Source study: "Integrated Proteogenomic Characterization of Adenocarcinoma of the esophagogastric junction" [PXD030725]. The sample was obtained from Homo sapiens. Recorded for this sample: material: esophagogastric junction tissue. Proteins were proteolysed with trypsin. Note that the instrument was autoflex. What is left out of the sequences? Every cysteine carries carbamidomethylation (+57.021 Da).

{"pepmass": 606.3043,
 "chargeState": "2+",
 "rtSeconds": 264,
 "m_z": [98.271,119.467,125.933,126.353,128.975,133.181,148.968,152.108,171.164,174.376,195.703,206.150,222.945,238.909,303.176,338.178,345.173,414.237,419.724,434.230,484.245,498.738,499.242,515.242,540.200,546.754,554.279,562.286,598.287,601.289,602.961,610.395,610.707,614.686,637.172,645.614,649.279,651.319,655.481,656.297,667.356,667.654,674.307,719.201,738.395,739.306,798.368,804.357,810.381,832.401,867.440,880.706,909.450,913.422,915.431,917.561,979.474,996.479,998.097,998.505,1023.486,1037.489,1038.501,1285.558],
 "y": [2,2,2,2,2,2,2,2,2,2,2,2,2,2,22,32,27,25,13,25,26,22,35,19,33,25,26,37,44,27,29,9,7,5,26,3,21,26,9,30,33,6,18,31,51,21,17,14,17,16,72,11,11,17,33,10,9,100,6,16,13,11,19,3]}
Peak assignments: 303.176: y2; 345.173: b3; 434.230: y7^2+; 498.738: y8^2+; 554.279: y9-17^2+; 656.297: b6-17; 667.356: y5; 738.395: y6; 810.381: b7; 867.440: y7; 909.450: b8; 979.474: y8-17; 996.479: y8; 1037.489: b9
Peptide call: SKEEAQHVQR
ID confidence: very high
Calculated monoisotopic mass: 1210.6054 Da
Precursor error: -9.4 ppm
Cleavages seen: 7 of 9
Species: Homo sapiens
Neutral mass: 1210.594 Da